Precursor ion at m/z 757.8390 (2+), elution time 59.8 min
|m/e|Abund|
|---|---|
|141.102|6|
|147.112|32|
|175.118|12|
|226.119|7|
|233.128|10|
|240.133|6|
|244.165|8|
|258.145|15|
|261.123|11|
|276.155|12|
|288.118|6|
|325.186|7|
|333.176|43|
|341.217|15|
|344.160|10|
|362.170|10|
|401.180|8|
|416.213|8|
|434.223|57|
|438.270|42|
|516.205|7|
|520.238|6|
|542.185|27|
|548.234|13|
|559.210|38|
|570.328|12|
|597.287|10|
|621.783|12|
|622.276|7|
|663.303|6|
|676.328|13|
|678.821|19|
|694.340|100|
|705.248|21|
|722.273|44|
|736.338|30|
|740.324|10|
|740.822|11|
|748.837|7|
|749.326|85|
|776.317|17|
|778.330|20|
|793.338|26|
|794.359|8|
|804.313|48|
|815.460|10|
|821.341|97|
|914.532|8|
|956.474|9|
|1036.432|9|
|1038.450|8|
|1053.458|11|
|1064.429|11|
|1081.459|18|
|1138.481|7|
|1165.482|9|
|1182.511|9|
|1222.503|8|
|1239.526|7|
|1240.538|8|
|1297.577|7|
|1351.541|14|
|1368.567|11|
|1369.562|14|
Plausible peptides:
1. [Carbamyl]-DREDYVPYTGEK (0.90)
Modified residues: carbamylation on the N-terminus; Calculated monoisotopic mass: 1513.6685 Da; Precursor error: -3.3 ppm; Backbone bonds with an ion: 9 of 11; Observed mass: 1513.663 Da; Order not fixed by the main ion series: R2-D4
Peak assignments:
y1 147.112
int PY-CO 233.128
y2-H2O 258.145
int PY 261.123
y2 276.155
int TGE 288.118
y3 333.176
int PYT-H2O 344.160
int PYT 362.170
int RED 401.180
y4-H2O 416.213
y4 434.223
b4-NH3 542.185
int PYTGE 548.234
b4 559.210
y5 597.287
y6-H2O 676.328
y11 2+ 678.821
y6 694.340
b5-NH3 705.248
b5 722.273
precursor-H2O 2+ 748.837
precursor-NH3 2+ 749.326
b6-NH3 804.313
b6 821.341
y8 956.474
a8 1053.458
b8-NH3 1064.429
b8 1081.459
b9-NH3 1165.482
b9 1182.511
b10-NH3 1222.503
b10 1239.526
b10 13C 1240.538
b11-NH3 1351.541
b11 1368.567
b11 13C 1369.562

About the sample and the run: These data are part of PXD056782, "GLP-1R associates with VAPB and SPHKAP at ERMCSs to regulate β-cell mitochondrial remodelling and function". organism=Rattus norvegicus. Conditions of this sample: material: beta cell line (insulinoma cells); extract: anti-FLAG co-immunoprecipitate, on-bead tryptic digest. Digestion enzyme: trypsin. Peptides were fragmented with HCD and the spectra were recorded on Q Exactive.